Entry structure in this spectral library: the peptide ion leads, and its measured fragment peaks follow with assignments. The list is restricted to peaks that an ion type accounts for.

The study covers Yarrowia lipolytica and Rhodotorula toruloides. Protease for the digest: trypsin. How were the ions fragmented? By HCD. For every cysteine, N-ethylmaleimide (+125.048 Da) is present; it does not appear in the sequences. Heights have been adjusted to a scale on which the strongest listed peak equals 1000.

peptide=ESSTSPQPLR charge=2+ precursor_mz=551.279
<peaks>
610.366: 1000 [y5];
697.397: 352 [y6];
385.254: 330 [y3];
885.477: 230 [y8];
798.445: 208 [y7];
305.686: 167 [y5^2+];
175.118: 83 [y1];
226.117: 81 [PQ internal];
349.202: 71 [y6^2+];
189.086: 66 [a2];
199.070: 61 [b2-H2O];
217.081: 60 [b2];
387.149: 59 [b4-H2O];
286.101: 50 [b3-H2O];
474.183: 46 [b5-H2O];
513.313: 39 [y4];
972.505: 28 [y9];
368.227: 25 [y3-NH3];
434.236: 23 [y8-H2O^2+];
593.335: 23 [y5-NH3];
313.151: 23 [SPQ internal]
</peaks>
How sure: 99%

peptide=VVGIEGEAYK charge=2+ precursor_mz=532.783
<peaks>
866.423: 1000 [y8];
171.148: 483 [a2];
199.143: 202 [b2];
696.318: 188 [y6];
965.492: 106 [y9];
256.164: 75 [b3];
567.276: 71 [y5];
809.404: 48 [y7];
483.249: 48 [y9^2+];
341.254: 40 [a4];
381.212: 31 [y3];
143.117: 30 [GI-CO internal];
310.174: 24 [y2];
405.205: 18 [y7^2+];
147.111: 18 [y1];
136.075: 17 [imm Y];
129.101: 16 [y1-H2O];
369.249: 16 [b4];
678.307: 13 [y6-H2O];
171.112: 11 [GI internal];
157.096: 10 [VG internal]
</peaks>
How sure: 99%

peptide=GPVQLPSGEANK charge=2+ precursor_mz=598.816
<peaks>
702.340: 1000 [y7];
815.423: 312 [y8];
943.481: 198 [y9];
155.080: 181 [b2];
495.291: 151 [b5];
127.085: 127 [a2];
382.207: 121 [b4];
254.148: 119 [b3];
926.455: 116 [y9-NH3];
1042.549: 102 [y10];
226.154: 86 [a3];
467.296: 83 [a5];
325.186: 61 [PVQ internal];
478.265: 57 [b5-NH3];
242.149: 53 [QL internal];
169.132: 43 [PV-CO internal];
685.313: 42 [y7-NH3];
684.329: 38 [y7-H2O];
605.289: 37 [y6];
332.192: 36 [y3];
341.217: 32 [VQL internal];
925.470: 30 [y9-H2O];
351.674: 29 [y7^2+];
518.257: 29 [y5];
129.101: 27 [y1-H2O];
214.154: 27 [QL-CO internal];
261.154: 26 [y2];
442.192: 23 [PSGEA internal];
236.138: 23 [b3-H2O];
365.180: 22 [b4-NH3];
477.280: 22 [b5-H2O];
197.127: 22 [PV internal];
147.111: 21 [y1];
463.240: 20 [y9-H2O^2+];
556.233: 20 [PSGEAN internal];
590.300: 20 [precursor-NH3^2+];
228.133: 20 [VQ internal];
354.213: 19 [a4];
797.407: 18 [y8-H2O];
371.155: 18 [PSGE internal];
426.232: 13 [QLPS internal];
936.472: 12 [b10]
</peaks>
How sure: 99%

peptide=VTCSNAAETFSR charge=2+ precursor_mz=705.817
<peaks>
1210.512: 1000 [y10];
710.345: 956 [y6];
982.452: 802 [y9];
781.378: 586 [y7];
895.422: 485 [y8];
639.311: 463 [y5];
173.127: 315 [a2];
1311.557: 300 [y11];
510.266: 298 [y4];
201.122: 286 [b2];
411.168: 214 [b3-H2O];
262.151: 129 [y2];
656.281: 123 [y11^2+];
597.241: 105 [y10-NH3^2+];
965.429: 103 [y9-NH3];
501.177: 101 [CSNA internal];
175.118: 97 [y1];
701.282: 91 [b6]
</peaks>
How sure: 99%

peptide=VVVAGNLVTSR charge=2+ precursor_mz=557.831
<peaks>
916.520: 1000 [y9];
817.452: 776 [y8];
171.149: 687 [a2];
199.144: 656 [b2];
746.415: 537 [y7];
298.213: 181 [b3];
462.267: 153 [y4];
171.113: 104 [VA internal];
458.763: 99 [y9^2+];
689.394: 98 [y6];
363.199: 95 [y3];
175.119: 92 [y1];
575.352: 74 [y5];
143.118: 62 [VA-CO internal];
327.203: 48 [NLV internal];
270.181: 42 [VVA internal];
158.092: 42 [y1-NH3];
1015.582: 41 [y10];
369.250: 36 [b4];
356.191: 32 [AGNL internal];
262.150: 30 [y2];
899.497: 27 [y9-NH3];
228.135: 22 [NL internal];
653.396: 22 [b7];
342.177: 21 [VAGN internal];
729.388: 19 [y7-NH3];
341.255: 13 [a4];
450.255: 13 [y9-NH3^2+];
508.303: 11 [y10^2+];
243.108: 11 [AGN internal]
</peaks>
How sure: 99%